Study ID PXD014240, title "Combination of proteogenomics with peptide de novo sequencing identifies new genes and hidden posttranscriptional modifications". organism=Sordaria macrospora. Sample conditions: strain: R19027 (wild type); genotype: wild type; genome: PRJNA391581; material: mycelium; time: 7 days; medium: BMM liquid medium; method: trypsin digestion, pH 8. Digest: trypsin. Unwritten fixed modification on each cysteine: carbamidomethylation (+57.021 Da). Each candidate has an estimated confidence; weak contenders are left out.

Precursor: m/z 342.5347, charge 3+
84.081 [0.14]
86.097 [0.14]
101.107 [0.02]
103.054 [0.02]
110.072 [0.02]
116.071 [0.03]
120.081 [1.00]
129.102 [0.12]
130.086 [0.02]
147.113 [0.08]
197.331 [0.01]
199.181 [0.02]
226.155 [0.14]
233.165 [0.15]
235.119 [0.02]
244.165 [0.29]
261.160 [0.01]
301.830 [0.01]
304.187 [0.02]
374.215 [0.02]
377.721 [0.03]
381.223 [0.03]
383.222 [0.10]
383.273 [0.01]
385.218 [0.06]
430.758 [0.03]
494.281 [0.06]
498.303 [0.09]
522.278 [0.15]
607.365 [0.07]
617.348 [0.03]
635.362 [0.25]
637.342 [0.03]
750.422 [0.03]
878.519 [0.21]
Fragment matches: immonium K-NH3 (84.081), immonium L/I (86.097), immonium K (101.107), immonium H (110.072), immonium F (120.081), y1-H2O (129.102), y1-NH3 (130.086), y1 (147.113), y2-H2O (226.155), a2 (233.165), internal HP (235.119), y2 (244.165), b2 (261.160), y6-H2O^2 (374.215), y3 (381.223), y6^2 (383.222), internal LIR (383.273), internal IRD (385.218), y7-H2O^2 (430.758), internal LIRD (498.303), internal IRDH (522.278), y7 (878.519)
Candidates, best first:
  FLIRDHPK, probability 0.99
Modified residues: none; Error: +0.5 ppm; Intensity explained: 83%; Cleavages seen: 5 of 7; Precursor neutral mass: 1024.582 Da; Order taken from the database: I3-D5